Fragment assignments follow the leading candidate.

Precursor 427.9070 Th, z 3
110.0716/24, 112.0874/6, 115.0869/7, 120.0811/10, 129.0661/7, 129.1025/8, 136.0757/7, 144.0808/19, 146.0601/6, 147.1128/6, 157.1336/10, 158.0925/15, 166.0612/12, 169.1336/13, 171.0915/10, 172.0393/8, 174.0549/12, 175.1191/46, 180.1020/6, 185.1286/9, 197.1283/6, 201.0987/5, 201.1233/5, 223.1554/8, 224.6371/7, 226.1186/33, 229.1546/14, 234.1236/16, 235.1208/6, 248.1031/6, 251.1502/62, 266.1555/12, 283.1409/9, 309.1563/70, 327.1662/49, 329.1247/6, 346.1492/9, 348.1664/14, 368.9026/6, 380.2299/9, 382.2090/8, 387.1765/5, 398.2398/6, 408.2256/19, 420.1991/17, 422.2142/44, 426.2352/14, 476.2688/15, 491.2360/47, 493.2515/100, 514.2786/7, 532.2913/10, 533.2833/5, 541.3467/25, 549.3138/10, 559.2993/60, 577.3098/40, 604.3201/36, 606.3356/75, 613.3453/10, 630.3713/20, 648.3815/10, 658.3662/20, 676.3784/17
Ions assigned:
110.0716	imm. H
112.0874	imm. R-NH3
129.0661	internal-AG
157.1336	internal-IA-CO
158.0925	y1-NH3
175.1191	y1
185.1286	internal-IA
201.1233	internal-TV
223.1554	a2
226.1186	internal-PQ
235.1208	internal-HP
248.1031	internal-GW[Trp->Kynurenin]
251.1502	b2
309.1563	internal-PQT-H2O
327.1662	internal-PQT
348.1664	y2-NH3
422.2142	y3
426.2352	internal-PQTV
493.2515	y4
549.3138	a5
559.2993	b5-H2O
577.3098	b5
606.3356	y5
648.3815	a6
658.3662	b6-H2O
676.3784	b6
Possible identities:
#1 LHPQTVIAGW[Trp->Kynurenin]R, 0.90
Modifications: oxidation to kynurenine on W10 | Chemical formula: C58H92N18O15 | Mass error: +0.2 ppm | Intensity explained: 63% | Cleavages seen: 6 of 10 | Protein match: T-complex protein 1 subunit beta (LOC118263692, A0A9R0CWS6) | Location: 141-151 | Taxon: Spodoptera frugiperda | Measured neutral mass: 1280.699 Da | Order taken from the database: L1-H2, P3-T5, G9-W10

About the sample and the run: The study's record names Spodoptera frugiperda and Trichoplusia ni. Conditions of this sample: strain: Sf21; material: cells; extract: tryptic peptides, high pH reversed-phase prefractionated; method: MaxQuant Andromeda peak list, HCD FTMS. Enzyme: trypsin. Multiply charged fragments may be listed at their singly charged m/z, since the data were charge-deconvoluted.